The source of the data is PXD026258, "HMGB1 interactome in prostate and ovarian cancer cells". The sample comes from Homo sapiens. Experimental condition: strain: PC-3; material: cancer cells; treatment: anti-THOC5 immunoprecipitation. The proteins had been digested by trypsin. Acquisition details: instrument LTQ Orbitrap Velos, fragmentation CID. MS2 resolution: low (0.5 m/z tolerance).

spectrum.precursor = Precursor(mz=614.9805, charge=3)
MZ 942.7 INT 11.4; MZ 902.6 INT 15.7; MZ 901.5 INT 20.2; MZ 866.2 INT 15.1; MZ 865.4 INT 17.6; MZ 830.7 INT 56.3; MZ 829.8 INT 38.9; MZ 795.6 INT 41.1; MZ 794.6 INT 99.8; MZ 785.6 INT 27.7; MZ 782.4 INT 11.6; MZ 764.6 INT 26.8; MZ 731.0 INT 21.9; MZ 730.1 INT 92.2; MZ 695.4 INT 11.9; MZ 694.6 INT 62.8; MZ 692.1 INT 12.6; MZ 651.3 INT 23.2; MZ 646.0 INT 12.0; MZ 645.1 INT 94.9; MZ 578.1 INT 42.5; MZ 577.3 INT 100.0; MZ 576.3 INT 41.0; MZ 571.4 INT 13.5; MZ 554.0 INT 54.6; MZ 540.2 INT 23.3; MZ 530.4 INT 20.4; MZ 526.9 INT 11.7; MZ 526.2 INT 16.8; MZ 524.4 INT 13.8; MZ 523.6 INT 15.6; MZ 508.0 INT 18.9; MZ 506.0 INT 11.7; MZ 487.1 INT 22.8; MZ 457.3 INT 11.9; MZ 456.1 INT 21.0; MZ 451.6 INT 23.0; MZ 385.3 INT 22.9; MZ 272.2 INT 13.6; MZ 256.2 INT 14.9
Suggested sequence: [+42.0106]-AAAEAVHHIHLQNFSR, probability 0.99
Mods: acetylation on the N-terminus
Elemental formula: C81H123N27O23
Bond coverage: 11 of 15
Protein match: Zinc finger and BTB domain-containing protein 45 (ZBTB45, Q96K62)
Position in protein: 2-17
Taxon: Homo sapiens
Observed mass: 1841.920 Da
Residues the ladder does not order: Q12-R16
Fragment ions:
- 256.2: b3
- 385.3: b4
- 451.6: y7 2+
- 456.1: b5
- 508.0: y8 2+
- 530.4: y13 3+
- 540.2: b10 2+
- 554.0: y14 3+
- 576.3: y9 2+
- 577.3: y15 3+
- 645.1: y10 2+
- 651.3: y5
- 694.6: y11 2+
- 730.1: y12 2+
- 764.6: y6
- 782.4: b14-H2O 2+
- 785.6: y13-H2O 2+
- 794.6: y13 2+
- 829.8: y14 2+
- 865.4: y15 2+
- 901.5: y7
- 942.7: b9